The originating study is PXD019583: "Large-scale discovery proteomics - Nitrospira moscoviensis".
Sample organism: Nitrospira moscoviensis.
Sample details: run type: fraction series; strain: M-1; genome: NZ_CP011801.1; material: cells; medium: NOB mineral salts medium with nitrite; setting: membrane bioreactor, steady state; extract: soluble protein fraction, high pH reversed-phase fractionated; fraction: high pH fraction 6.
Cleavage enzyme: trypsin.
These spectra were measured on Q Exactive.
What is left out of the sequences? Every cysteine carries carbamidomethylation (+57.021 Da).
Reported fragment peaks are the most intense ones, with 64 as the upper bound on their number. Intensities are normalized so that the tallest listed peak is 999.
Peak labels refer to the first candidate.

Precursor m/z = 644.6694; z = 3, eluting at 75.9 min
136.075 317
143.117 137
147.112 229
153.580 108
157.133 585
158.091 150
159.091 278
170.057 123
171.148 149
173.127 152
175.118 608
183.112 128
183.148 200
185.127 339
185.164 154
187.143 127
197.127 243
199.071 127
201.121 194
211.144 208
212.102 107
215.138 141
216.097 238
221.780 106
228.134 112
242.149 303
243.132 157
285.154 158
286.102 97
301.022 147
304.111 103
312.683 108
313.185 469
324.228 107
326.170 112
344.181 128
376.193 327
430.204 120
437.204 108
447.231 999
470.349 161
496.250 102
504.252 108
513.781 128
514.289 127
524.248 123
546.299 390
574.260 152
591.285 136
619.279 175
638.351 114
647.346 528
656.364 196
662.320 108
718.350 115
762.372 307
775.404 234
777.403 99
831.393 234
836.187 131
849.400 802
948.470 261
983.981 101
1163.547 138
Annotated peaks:
- y1+ +R, 175.118
- y3+ +SN, 376.193
- y4+ +A, 447.231
- y5+ +V, 546.299
- y6+ +T, 647.346
- y7+ +D, 762.372
- y8+ +S, 849.400
- y9+ +V, 948.470
- y11+ +SQ, 1163.547
- b2+ +AL, 185.127
- b3+ +Q, 313.185
- b6+ +LET, 656.364
- y1-NH3+, 158.091
- y4-NH3+, 430.204
- y8-H2O+, 831.393
- b6-H2O+, 638.351
- a2+, 157.133
- internal LS-CO, 173.127
- internal LS-H2O, 183.112
- internal TL-CO, 187.143
- internal TL-H2O, 197.127
- internal LS, 201.121
- internal TL, 215.138
- internal SQ, 216.097
- internal QV, 228.134
- internal LQ, 242.149
- internal LE, 243.132
- internal SDT-H2O, 286.102
- internal SDT, 304.111
- internal LET-H2O, 326.170
- internal LET, 344.181
Match: ALQLETLSQVSDTVASNR
Reliability: confident
Other candidates: none close
Modifications: none; Molecular formula: C80H138N24O31; Precursor error: -5.0 ppm; Share of listed intensity explained: 64%; Bonds covered: 12 of 17; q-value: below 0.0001; Taxon: Nitrospira moscoviensis; Residues whose order the peaks leave open: A1-L2, L4-T6, S8-Q9, S16-N17